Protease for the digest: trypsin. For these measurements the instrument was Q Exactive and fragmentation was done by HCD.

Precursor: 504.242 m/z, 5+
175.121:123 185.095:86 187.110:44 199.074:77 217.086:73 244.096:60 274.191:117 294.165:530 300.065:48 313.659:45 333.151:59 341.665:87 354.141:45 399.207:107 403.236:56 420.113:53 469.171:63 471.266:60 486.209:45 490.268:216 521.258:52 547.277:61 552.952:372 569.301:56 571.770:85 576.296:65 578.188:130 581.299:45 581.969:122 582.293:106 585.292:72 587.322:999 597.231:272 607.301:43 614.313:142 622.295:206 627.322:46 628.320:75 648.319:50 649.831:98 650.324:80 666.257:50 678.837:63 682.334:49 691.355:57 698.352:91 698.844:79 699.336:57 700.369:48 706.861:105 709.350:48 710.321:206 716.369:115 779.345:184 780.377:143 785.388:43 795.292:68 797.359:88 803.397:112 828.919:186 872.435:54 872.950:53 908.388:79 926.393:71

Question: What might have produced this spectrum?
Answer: SAGSC[+57.0215]DVPSPFNHRPGSHLDSHR (prob. 99%)

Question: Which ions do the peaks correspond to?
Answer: 175.121 (y1); 399.207 (y3); 552.952 (y14 3+); 578.188 (b6); 581.299 (y10 2+); 581.969 (y15 3+); 614.313 (y16 3+); 627.322 (y5); 649.831 (y11 2+); 698.352 (y12-NH3 2+); 706.861 (y12 2+); 780.377 (y13 2+); 828.919 (y14 2+); 872.435 (y15 2+)

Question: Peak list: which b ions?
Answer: b6.

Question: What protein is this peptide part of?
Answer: Drebrin (DBN1, Q16643), residues 304 to 326.